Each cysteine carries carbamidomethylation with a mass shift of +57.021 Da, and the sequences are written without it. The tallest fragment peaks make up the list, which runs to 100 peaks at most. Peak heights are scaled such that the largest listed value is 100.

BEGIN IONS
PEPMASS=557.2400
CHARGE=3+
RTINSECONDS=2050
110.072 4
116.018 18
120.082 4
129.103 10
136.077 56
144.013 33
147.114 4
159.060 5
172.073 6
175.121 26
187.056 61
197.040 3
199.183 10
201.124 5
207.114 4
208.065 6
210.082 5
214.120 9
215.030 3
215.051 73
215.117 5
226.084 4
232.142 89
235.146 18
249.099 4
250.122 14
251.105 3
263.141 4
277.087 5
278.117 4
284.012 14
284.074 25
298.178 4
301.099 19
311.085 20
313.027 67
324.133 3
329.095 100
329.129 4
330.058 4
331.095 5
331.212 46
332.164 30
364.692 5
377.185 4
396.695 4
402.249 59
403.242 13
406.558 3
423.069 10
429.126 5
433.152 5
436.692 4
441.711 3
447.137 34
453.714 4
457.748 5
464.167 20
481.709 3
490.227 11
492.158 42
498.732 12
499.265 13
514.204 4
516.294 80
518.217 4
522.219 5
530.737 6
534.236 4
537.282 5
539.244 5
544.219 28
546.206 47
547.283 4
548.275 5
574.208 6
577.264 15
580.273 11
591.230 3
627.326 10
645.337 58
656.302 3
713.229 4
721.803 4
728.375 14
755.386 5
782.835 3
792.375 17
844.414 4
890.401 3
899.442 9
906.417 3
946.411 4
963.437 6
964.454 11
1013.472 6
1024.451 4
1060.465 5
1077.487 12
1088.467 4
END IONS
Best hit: CANYVN[Deamidated]GNMENAVGR (leaning, 75%) or CANYVNGN[Deamidated]MENAVGR (doubtful, 5%)
Positional isomers that this scan does not fully resolve.
Protein match: Neprilysin (MME, P08473) | Taxon: Homo sapiens | Precursor neutral mass: 1668.698 Da
Assignments for the leading candidate:
136.077  immonium Y
175.121  y1
215.117  y2-NH3
232.142  y2
329.095  b3-NH3
331.212  y3
377.185  internal-NYV
402.249  y4
492.158  b4-NH3
499.265  y5-NH3
516.294  y5
591.230  b5-NH3
627.326  y6-H2O
645.337  y6

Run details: Species sampled: Homo sapiens. Digestion of the proteins employed trypsin. The technique used to fragment the peptides was HCD.